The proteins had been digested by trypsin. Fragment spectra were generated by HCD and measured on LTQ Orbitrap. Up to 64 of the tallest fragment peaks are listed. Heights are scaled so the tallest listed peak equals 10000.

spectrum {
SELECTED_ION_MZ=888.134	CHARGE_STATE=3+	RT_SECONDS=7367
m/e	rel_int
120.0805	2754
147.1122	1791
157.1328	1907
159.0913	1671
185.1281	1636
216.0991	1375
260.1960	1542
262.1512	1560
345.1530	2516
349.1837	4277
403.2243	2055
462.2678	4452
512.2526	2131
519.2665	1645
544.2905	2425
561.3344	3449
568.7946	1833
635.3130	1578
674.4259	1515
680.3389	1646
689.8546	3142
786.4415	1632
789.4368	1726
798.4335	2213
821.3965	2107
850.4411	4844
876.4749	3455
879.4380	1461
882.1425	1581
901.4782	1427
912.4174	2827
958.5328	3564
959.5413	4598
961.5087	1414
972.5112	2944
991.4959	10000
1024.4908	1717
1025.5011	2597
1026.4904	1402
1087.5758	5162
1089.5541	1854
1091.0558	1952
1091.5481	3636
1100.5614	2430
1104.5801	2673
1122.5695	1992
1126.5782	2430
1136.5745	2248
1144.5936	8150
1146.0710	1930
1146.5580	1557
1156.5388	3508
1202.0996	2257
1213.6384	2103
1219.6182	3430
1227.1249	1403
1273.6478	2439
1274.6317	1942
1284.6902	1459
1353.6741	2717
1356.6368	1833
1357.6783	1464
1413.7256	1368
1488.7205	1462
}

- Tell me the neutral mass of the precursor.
  The neutral mass is 2661.380 Da, from (m/z − 1.00728) × 3.

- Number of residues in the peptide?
  The peptide is 24 residues long.

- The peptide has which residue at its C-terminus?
  Lysine, symbol K.

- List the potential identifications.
  IPTVAHSLDMALEALQADHEFLLK
Estimated probability: 99%

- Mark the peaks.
  120.0805 [immonium F]; 147.1122 [y1]; 260.1960 [y2]; 568.7946 [b11++]; 689.8546 [b13++]; 786.4415 [y6]; 850.4411 [y23+++]; 882.1425 [precursor-H2O+++]; 901.4782 [y7]; 972.5112 [y8]; 1091.0558 [y19++]; 1091.5481 [y19++ iso1]; 1100.5614 [y9]; 1126.5782 [y20++]; 1136.5745 [b11]; 1202.0996 [b22++]; 1213.6384 [y10]; 1284.6902 [y11]; 1413.7256 [y12]